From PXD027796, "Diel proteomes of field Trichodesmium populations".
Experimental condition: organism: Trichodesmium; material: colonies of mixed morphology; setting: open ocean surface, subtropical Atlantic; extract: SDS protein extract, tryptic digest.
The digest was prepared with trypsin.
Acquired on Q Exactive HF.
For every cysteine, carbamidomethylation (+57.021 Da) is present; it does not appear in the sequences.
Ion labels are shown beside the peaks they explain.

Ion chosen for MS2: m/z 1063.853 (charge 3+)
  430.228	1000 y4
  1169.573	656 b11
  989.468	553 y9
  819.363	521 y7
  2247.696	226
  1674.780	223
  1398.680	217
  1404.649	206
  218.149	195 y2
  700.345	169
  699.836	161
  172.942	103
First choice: IVIGEGERDEAPMLYIGEEVGICTQPDAK, 0.60
Observed mass: 3188.537 Da